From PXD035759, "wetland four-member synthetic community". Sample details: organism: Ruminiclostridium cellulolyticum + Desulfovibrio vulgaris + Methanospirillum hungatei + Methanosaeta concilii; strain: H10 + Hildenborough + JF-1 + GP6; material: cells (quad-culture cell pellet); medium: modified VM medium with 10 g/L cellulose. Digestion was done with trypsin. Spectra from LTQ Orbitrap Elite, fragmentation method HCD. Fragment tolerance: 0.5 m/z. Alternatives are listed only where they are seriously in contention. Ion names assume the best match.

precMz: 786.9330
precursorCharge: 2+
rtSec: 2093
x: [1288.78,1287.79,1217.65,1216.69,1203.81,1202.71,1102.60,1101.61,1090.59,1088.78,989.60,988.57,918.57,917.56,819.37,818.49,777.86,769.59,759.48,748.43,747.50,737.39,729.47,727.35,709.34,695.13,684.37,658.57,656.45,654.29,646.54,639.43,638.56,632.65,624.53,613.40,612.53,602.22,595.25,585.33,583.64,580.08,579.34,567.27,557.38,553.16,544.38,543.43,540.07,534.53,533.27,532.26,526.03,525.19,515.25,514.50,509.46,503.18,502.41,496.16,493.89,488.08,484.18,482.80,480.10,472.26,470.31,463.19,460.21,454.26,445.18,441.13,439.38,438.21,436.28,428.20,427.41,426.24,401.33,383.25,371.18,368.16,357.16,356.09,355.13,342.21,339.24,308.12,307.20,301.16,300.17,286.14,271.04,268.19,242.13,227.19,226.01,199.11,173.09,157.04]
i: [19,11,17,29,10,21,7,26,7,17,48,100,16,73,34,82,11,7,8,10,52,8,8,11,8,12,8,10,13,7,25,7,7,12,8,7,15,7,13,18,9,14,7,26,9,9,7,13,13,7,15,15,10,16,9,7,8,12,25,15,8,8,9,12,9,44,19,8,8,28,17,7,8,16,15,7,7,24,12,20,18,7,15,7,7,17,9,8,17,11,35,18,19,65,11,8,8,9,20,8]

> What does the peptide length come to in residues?
It contains 16 residues.

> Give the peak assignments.
y4 at 445.18, y5 +S at 532.26, y7 +TN at 747.50, y8 +A at 818.49, y9 +V at 917.56, y10 +A at 988.57, y11 +I at 1101.61, y12 +D at 1216.69, y13 +A at 1287.79, b2 +AT at 173.09, b3 +I at 286.14, b4 +A at 357.16, b5 +D at 472.26, b6 +I at 585.33, b7 +A at 656.45, y4-NH3 at 428.20, b3-H2O at 268.19, b4-H2O at 339.24, b5-H2O at 454.26, b6-H2O at 567.27, b8-H2O at 737.39, a6 at 557.38, precursor-H2O++ at 777.86, y7 isotope at 748.43, y8 isotope at 819.37, y9 isotope at 918.57, y10 isotope at 989.60, y11 isotope at 1102.60, y12 isotope at 1217.65

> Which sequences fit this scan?
  ATIADIAVATNSGQIK	0.99